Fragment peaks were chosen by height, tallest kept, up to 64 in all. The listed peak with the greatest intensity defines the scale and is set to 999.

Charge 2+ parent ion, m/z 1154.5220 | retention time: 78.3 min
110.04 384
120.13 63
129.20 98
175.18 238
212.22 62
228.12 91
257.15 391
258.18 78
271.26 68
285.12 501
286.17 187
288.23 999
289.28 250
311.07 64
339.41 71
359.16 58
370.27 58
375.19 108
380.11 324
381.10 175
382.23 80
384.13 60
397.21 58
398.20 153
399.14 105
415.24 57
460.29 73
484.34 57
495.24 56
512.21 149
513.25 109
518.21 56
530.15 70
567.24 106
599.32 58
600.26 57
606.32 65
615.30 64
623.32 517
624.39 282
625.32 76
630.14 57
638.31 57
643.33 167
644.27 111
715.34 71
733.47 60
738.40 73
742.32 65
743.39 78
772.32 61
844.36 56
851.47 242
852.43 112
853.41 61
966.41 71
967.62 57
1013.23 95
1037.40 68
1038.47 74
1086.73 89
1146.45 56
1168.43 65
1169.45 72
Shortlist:
#1 HFLNMVC(cam)THMADLDYGDLR | 99%
Modified residues: carbamidomethylation on C7; Chemical formula: C99H150N28O30S3; Precursor mass error: +2.6 ppm; Bonds covered: 13 of 18; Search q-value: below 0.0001; Observed mass: 2307.029 Da
Matched peaks:
110.04 384 ?
120.13 63 imm F
129.20 98 ?
175.18 238 y1
212.22 62 ?
228.12 91 ?
257.15 391 a2
258.18 78 ?
271.26 68 y2-NH3
285.12 501 b2
286.17 187 ?
288.23 999 y2
289.28 250 ?
311.07 64 ?
339.41 71 ?
359.16 58 ?
370.27 58 a3
375.19 108 ?
380.11 324 b3-H2O
381.10 175 ?
382.23 80 ?
384.13 60 ?
397.21 58 ?
398.20 153 b3
399.14 105 ?
415.24 57 ?
460.29 73 y4
484.34 57 a4
495.24 56 b4-NH3
512.21 149 b4
513.25 109 ?
518.21 56 ?
530.15 70 ?
567.24 106 ?
599.32 58 ?
600.26 57 ?
606.32 65 y5-NH3
615.30 64 a5
623.32 517 y5
624.39 282 y5 M+1
625.32 76 ?
630.14 57 ?
638.31 57 ?
643.33 167 b5
644.27 111 ?
715.34 71 ?
733.47 60 ?
738.40 73 y6
742.32 65 b6
743.39 78 ?
772.32 61 ?
844.36 56 ?
851.47 242 y7
852.43 112 y7 M+1
853.41 61 ?
966.41 71 y8
967.62 57 ?
1013.23 95 ?
1037.40 68 y9
1038.47 74 ?
1086.73 89 ?
1146.45 56 ?
1168.43 65 ?
1169.45 72 ?

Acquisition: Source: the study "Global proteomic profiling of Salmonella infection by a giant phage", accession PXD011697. Material from Salmonella phage SPN3US was analysed. The sample: material: cells; medium: M9CA medium with glucose. The proteins underwent trypsin digestion. The data come from Orbitrap Fusion Lumos. Fragment masses are of low resolution, good to about 0.5 m/z.